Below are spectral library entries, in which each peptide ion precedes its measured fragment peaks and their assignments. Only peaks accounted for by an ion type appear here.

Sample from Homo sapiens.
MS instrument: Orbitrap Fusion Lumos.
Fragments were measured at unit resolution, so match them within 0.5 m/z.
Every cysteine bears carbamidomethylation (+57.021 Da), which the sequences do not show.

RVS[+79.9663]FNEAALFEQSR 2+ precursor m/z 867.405
120.17 4 immonium F
129.14 3 a1
175.23 2 y1
244.17 2 y2-H2O
256.22 2 b2
325.27 3 b3-H3PO4
390.24 3 y3
472.36 1 b4-H3PO4
818.48 100 p-H3PO4^2+
858.68 5 p-H2O^2+
921.59 3 y8
970.51 2 b9-H3PO4
1117.71 1 b10-H3PO4
1246.73 1 b11-H3PO4
Match probability: 99%

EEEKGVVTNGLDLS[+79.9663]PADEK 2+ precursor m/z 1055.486
129.13 98 y1-H2O
258.16 60 y2-H2O
276.14 34 y2
391.29 24 y3
555.27 34 b5-H2O
559.31 100 y5
573.37 69 b5
574.39 25 b5 isotope
628.39 31 y6-H3PO4
644.37 27 a6
654.36 43 b6-H2O
672.30 52 b6
726.45 38 y6
741.39 36 y7-H3PO4
743.53 28 a7
753.41 36 b7-H2O
771.48 33 b7
856.58 28 y8-H3PO4
872.70 30 b8
1026.59 50 y10-H3PO4 or b10-NH3
1124.61 26 y10
Match probability: 90%
Lower-ranked matches: EEEKGVVT[+79.9663]NGLDLSPADEK, 5%